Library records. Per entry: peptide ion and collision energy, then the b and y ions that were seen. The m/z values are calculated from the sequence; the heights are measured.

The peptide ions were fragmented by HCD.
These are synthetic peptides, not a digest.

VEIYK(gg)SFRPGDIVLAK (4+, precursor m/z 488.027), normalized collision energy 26
147.113	13	y1+
166.121	2	y3++
215.655	4	y4++
218.150	13	y2+
229.118	59	b2+
272.197	1	y5++
331.234	36	y3+
342.202	17	b3+
374.205	4	b5++
406.747	2	y8++
430.302	21	y4+
482.281	23	y12+++
484.798	7	y9++
505.266	6	b4+
536.635	56	y13+++
543.386	4	y5+
558.332	24	y10++
569.306	3	b8++
574.330	75	y14+++
601.848	100	y11++
617.344	10	y15+++
646.343	6	b10++
703.857	22	b11++
722.917	32	y12++
747.404	7	b5+
760.399	21	b12++
804.449	33	y13++
809.933	4	b13++
812.488	9	y8+
1137.605	2	b8+

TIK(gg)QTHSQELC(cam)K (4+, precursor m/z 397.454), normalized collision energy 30
147.113	45	y1+
215.139	38	b2+
229.142	6	b3++
307.143	100	y2+
420.228	48	y3+
451.213	27	y7++
458.226	18	y10+++
501.737	31	y8++
549.270	31	y4+
565.767	25	y9++
677.329	15	y5+
764.361	58	y6+
901.420	18	y7+
1002.467	17	y8+

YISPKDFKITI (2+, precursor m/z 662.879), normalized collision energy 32
132.102	17	y1+
233.150	100	y2+
277.155	73	b2+
295.171	4	b5++
346.234	4	y3+
364.187	25	b3+
432.763	6	y7++
474.329	8	y4+
481.289	27	y8++
524.805	50	y9++
546.808	13	b9++
581.348	6	y10++
621.397	8	y5+
704.361	21	b6+
736.424	10	y6+
851.430	13	b7+
864.519	8	y7+
961.572	25	y8+
979.525	17	b8+
1048.604	27	y9+
1092.609	13	b9+

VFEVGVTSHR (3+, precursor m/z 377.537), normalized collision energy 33
175.119	47	y1+
247.144	9	b2+
250.632	5	y4++
300.167	3	y5++
312.178	15	y2+
328.677	6	y6++
376.187	4	b3+
378.212	6	y7++
399.210	32	y3+
500.258	85	y4+
599.326	14	y5+
656.347	100	y6+
755.416	40	y7+
884.458	5	y8+

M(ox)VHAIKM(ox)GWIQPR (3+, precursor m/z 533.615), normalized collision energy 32
175.119	5	y1+
247.111	13	b2+
257.161	3	y4++
272.172	31	y2+
348.697	3	b6++
384.170	18	b3+
400.230	50	y3+
452.229	5	y7++
455.207	23	b4+
513.314	100	y4+
516.276	17	y8++
543.765	5	b9++
568.291	32	b5+
572.818	13	y9++
608.337	38	y10++
676.866	71	y11++
696.386	18	b6+
699.394	31	y5+
726.401	5	y12++
756.415	76	y6+
903.451	20	y7+
1031.546	4	y8+
1144.630	4	y9+

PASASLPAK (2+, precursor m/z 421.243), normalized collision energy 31
147.113	21	y1+
169.097	45	b2+
218.150	10	y2+
256.129	8	b3+
315.203	100	y3+
327.166	5	b4+
414.198	7	b5+
428.287	9	y4+
515.319	8	y5+
527.282	10	b6+
586.356	8	y6+
673.388	50	y7+
744.425	56	y8+

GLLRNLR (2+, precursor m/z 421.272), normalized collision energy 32
171.113	49	b2+
175.119	100	y1+
279.677	9	y4++
284.197	7	b3+
288.203	18	y2+
336.219	16	y5++
392.761	7	y6++
402.246	58	y3+
440.298	20	b4+
554.341	53	b5+
558.347	4	y4+
667.425	42	b6+

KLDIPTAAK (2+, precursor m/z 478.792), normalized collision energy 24
147.113	18	y1+
242.186	18	b2+
357.213	18	b3+
487.287	45	y5+
600.372	27	y6+
715.398	100	y7+
739.435	18	b7+
810.472	27	b8+
828.483	100	y8+